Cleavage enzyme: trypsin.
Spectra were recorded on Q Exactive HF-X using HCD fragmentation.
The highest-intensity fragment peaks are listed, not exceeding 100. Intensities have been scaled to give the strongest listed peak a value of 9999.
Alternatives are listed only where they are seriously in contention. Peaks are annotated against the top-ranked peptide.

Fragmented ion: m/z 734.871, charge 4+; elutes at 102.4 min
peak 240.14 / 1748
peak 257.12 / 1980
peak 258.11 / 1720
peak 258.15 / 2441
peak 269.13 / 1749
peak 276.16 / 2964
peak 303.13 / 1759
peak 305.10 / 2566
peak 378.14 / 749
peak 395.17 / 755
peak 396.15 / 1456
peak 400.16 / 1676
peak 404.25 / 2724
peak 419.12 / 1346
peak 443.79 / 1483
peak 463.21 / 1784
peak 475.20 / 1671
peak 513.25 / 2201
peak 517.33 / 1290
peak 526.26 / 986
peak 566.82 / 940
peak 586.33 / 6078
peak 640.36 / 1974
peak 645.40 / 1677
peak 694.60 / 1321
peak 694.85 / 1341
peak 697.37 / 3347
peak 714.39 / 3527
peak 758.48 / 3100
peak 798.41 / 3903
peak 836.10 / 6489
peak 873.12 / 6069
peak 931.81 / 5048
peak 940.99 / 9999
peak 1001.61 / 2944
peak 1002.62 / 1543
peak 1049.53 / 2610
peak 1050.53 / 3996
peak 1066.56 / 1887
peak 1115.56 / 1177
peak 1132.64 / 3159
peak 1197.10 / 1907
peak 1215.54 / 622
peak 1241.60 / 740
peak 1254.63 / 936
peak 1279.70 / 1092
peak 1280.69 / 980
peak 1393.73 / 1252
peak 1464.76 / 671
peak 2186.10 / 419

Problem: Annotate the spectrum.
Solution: {"y(2)": 276.16, "y(3)": 404.25, "y(4)": 517.33, "y(5)": 645.40, "y(6)": 758.48, "y(7)^2": 443.79, "y(8)": 1001.61, "y(9)": 1132.64, "y(9)^2": 566.82, "y(10)": 1279.70, "y(10)^2": 640.36, "y(11)": 1393.73, "y(11)^2": 697.37, "y(12)": 1464.76, "y(16)^2": 940.99, "y(20)^2": 1197.10, "y(20)^3": 798.41, "y(21)^3": 836.10, "b(4)": 303.13, "y(2)-H2O": 258.15, "b(6)-H2O": 526.26, "b(9)-H2O^2": 463.21, "int. FDH": 400.16, "int. LFDH": 513.25}

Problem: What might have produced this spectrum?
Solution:
#1 GSGTQLFDHIAECLANFMDKLQIKEK, probability 0.99